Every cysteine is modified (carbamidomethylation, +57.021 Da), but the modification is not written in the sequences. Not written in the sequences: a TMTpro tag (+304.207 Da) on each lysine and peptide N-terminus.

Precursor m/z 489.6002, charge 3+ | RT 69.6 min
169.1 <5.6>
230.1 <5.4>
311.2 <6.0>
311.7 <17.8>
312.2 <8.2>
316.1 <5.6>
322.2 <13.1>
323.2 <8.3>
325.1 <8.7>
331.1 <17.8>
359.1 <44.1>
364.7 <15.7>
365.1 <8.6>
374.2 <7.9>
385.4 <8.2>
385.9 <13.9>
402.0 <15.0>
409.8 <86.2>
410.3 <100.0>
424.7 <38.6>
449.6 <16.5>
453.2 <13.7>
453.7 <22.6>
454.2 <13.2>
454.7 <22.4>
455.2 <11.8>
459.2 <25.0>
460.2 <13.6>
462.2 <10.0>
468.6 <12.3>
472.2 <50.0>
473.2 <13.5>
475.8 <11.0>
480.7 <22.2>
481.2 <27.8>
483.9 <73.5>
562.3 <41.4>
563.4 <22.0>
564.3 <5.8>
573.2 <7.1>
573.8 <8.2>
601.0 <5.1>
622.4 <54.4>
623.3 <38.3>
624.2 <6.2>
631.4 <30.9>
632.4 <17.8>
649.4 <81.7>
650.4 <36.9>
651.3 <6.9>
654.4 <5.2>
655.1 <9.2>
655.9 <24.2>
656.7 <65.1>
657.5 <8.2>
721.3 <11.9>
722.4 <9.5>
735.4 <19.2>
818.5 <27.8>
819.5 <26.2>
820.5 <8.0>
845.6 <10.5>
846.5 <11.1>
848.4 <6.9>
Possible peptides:
#1 WASPVYHFR (prob. 0.99)
Molecular formula: C65[13C]7H100N16[15N]2O15
Theoretical neutral mass: 1465.7791 Da
Precursor error: -0.2 ppm
Intensity explained: 40%
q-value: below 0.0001
Protein: Putative cytochrome P450 hydroxylase (KY5_2597, A0A291Q7Z9)
Precursor neutral mass: 1465.779 Da
Residues whose order the peaks leave open: W1-A2, F8-R9
Annotated peaks:
y3²⁺ 230.1
y4²⁺ 311.7
y2 322.2
b4-H2O²⁺ 364.7
y6²⁺ 409.8
y7²⁺ 453.7
y3 459.2
p-H2O³⁺ 483.9
b2 562.3
y4 622.4
b3-H2O 631.4
b3 649.4
b3+i 650.4
y5 721.3
y6 818.5
b5 845.6

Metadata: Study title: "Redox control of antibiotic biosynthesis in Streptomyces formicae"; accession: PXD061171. The biological material was derived from Streptomyces formicae. Sample details: material: whole-cell biomass; medium: SFM agar; time: 5 days growth. Proteins were cut into peptides with trypsin. The measurements used Orbitrap Eclipse as the mass spectrometer and CID for fragmentation. Fragment masses are of low resolution, good to about 0.5 m/z.